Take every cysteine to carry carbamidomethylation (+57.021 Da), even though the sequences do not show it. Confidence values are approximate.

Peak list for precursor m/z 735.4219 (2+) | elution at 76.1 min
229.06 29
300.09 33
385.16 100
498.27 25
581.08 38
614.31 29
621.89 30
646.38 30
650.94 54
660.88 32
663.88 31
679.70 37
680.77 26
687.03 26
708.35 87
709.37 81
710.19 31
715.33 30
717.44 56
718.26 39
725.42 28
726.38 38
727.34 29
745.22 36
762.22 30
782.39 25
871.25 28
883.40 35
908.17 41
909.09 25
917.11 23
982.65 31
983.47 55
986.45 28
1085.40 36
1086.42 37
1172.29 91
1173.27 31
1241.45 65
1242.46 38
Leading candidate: ELLQDYPLLRPL
Estimated probability: 0.99
Modifications: none
Calculated mass: 1468.8290 Da
Mass error: +0.2 ppm
Intensity explained: 38%
Bonds covered: 7 of 11
Neutral mass: 1468.829 Da
Order not shown by the fragments: E1-L2, L3-Q4, P7-L8, P11-L12
Identified fragments:
y2 229.06
y3 385.16
y4 498.27
b5-H2O 581.08
y10++ 614.31
y6 708.35
p-H2O++ 726.38
b6-NH3 745.22
b6 762.22
y7 871.25
y8 986.45
b9 1085.40
b10 1241.45
b10 13C 1242.46

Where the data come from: Cleavage enzyme: trypsin. The experiment used CID for fragmentation. Fragment tolerance: 0.5 m/z.